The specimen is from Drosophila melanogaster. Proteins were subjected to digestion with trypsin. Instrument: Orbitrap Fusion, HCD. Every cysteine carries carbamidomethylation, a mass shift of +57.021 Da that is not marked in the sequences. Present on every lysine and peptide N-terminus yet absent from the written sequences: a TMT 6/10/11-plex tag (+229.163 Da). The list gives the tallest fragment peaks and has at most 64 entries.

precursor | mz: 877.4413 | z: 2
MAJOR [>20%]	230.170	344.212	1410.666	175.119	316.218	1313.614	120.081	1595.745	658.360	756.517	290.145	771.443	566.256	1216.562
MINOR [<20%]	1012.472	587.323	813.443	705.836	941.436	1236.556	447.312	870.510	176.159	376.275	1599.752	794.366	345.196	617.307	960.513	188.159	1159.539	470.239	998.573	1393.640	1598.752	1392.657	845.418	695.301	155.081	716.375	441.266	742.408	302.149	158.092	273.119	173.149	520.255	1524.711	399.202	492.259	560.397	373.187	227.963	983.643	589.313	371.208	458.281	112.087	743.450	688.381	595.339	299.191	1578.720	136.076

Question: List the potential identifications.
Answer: NPPGFAFVEFEDR [secure]

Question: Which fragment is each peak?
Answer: 112.087 (R-NH3 immonium); 120.081 (F immonium); 155.081 (int. PG); 158.092 (y1-NH3); 175.119 (y1); 230.170 (cleaved tag); 273.119 (y2-NH3); 290.145 (y2); 302.149 (int. PGF); 316.218 (a1); 344.212 (b1); 373.187 (int. PGFA); 399.202 (int. PPGF); 441.266 (b2); 470.239 (int. PPGFA); 520.255 (int. PGFAF); 566.256 (y4); 595.339 (b4); 617.307 (int. PPGFAF); 695.301 (y5); 705.836 (y12++); 742.408 (b5); 794.366 (y6); 813.443 (b6); 941.436 (y7); 960.513 (b7); 1012.472 (y8); 1159.539 (y9); 1216.562 (y10); 1313.614 (y11); 1392.657 (y12-H2O); 1393.640 (y12-NH3); 1410.666 (y12)